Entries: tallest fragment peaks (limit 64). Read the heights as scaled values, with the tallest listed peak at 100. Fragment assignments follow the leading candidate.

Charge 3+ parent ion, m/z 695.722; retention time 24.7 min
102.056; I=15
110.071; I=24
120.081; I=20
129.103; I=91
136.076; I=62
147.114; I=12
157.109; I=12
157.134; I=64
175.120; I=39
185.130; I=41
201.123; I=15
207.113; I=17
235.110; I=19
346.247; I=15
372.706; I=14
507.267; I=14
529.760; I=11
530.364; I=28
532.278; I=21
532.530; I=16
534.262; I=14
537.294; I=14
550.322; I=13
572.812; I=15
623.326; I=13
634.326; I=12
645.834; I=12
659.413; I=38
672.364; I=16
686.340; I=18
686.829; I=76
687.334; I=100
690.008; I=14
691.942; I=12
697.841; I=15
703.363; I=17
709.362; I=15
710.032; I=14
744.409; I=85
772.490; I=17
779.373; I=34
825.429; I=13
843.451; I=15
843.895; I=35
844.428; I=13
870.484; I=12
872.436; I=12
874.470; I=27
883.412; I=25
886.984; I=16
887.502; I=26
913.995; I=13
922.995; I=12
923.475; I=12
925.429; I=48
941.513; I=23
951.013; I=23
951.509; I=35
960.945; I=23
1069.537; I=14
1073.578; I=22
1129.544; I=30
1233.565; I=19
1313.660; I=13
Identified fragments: {"147.11": "y1", "346.25": "y3", "530.36": "y5", "659.41": "y6", "772.49": "y7", "887.50": "y8", "1073.58": "y10", "537.29": "y10++", "572.81": "y11++", "951.01": "y18++", "185.13": "b2", "870.48": "b8", "941.51": "b9", "1313.66": "b13", "129.10": "y1-H2O", "201.12": "y2-NH3", "157.13": "a2", "102.06": "immonium E", "951.51": "y18++ 13C"}
Best candidate: ALEELKSVAAGEDLEAIKAK (prob. 99%)
Modifications: none | Chemical formula: C91H157N23O32 | Theoretical neutral mass: 2084.1365 Da | Precursor neutral mass: 2084.144 Da | Order taken from the database: A1-L2, E3-V8, G11-E12, A16-I17, K18-A19
Likely also present: RFYGVMEGQFR, charge 2, m/z 695.34; its peaks: y1 175.12, y4 507.27, b5 623.33, b7 883.41, y10 1233.57

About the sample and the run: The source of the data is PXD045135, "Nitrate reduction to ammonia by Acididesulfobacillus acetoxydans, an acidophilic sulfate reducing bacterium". The biological material was derived from Acididesulfobacillus acetoxydans. Sample details: strain: DSM 29876; material: cells; medium: anoxic basal medium with glycerol and yeast extract; time: mid-exponential phase; treatment: nitrate as electron acceptor (20 mM nitrate). Proteins were cut into peptides with trypsin. Setup: Orbitrap Exploris 480, HCD.